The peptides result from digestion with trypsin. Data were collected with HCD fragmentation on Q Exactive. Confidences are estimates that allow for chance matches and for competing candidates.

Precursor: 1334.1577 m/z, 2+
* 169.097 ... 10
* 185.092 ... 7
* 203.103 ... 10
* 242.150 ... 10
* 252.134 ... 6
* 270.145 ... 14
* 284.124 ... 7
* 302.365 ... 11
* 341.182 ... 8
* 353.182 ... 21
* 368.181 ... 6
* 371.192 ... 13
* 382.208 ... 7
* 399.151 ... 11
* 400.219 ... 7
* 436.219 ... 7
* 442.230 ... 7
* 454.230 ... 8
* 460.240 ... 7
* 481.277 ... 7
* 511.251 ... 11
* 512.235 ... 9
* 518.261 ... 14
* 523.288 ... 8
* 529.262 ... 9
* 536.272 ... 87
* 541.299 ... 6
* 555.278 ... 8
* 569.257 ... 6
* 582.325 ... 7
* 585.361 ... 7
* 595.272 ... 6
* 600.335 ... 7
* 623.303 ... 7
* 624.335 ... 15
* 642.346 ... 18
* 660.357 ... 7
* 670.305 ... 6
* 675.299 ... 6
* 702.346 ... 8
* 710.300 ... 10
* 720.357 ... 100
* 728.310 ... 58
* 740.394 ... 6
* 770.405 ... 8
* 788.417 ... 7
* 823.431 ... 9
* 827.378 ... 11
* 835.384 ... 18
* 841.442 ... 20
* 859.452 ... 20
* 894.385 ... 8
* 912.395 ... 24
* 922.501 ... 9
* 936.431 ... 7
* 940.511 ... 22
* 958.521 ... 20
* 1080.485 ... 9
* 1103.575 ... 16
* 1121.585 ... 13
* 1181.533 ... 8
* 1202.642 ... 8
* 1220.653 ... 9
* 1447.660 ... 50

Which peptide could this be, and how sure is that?
TGSITSIQAVYVPADDLTDPSPATTF, probability 0.99

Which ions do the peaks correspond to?
169.097 → internal PA
185.092 → internal PS
203.103 → internal TT
242.150 → internal IQ
252.134 → internal PAT-H2O
270.145 → internal PAT
284.124 → internal PAD
341.182 → b4-H2O
353.182 → internal PSPA
368.181 → y3
371.192 → internal PATT
399.151 → internal PADD
400.219 → internal SIQA
442.230 → b5-H2O
454.230 → internal PSPAT
460.240 → b5
512.235 → internal PADDL
518.261 → y5-H2O
529.262 → b6-H2O
536.272 → y5
555.278 → internal PSPATT
623.303 → y6
642.346 → b7-H2O
660.357 → b7
702.346 → y7-H2O
720.357 → y7
770.405 → b8-H2O
788.417 → b8
835.384 → y8
841.442 → b9-H2O
859.452 → b9
936.431 → y9
940.511 → b10-H2O
958.521 → b10
1103.575 → b11-H2O
1121.585 → b11
1202.642 → b12-H2O
1220.653 → b12
1447.660 → y14

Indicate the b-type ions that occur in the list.
b5, b7, b8, b9, b10, b11 and b12.

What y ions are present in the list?
y3, y5, y6, y7, y8, y9 and y14.